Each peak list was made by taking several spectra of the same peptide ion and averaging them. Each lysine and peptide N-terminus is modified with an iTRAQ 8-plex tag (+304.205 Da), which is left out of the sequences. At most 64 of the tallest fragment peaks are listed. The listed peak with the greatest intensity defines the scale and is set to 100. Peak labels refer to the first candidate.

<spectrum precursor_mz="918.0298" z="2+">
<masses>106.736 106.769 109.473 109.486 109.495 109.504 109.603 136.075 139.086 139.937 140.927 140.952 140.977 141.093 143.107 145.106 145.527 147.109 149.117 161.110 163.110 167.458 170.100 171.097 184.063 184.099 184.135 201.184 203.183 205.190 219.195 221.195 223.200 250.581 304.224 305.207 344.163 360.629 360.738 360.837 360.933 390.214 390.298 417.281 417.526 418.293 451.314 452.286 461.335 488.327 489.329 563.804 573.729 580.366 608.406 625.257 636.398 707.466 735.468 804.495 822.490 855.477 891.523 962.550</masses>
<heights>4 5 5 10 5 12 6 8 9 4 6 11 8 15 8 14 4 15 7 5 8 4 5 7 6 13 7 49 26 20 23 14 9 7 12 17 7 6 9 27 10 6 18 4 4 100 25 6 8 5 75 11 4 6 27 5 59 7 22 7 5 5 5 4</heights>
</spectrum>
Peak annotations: tag ion (305.21), a1 (390.30), b1 (418.29), y1 (451.31), a2 (461.34), b2 (489.33), y2 (580.37), a3 (608.41), b3 (636.40), a4 (707.47), b4 (735.47), b5-18 (804.50), b5 (822.49), y5 (855.48), b6-18 (891.52), b7-18 (962.55)
Best match: LAFVSSAGAFEK
Match confidence: 0.99
Close rivals: nothing close
Cleavages seen: 8 of 11; Protein: Thylakoid lumenal 16.5 kDa protein, chloroplastic (At4g02530, O22773); Stretches of unproven order: S6-A7, G8-F10

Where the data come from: The sample is from Arabidopsis thaliana. Method used for fragmentation: HCD.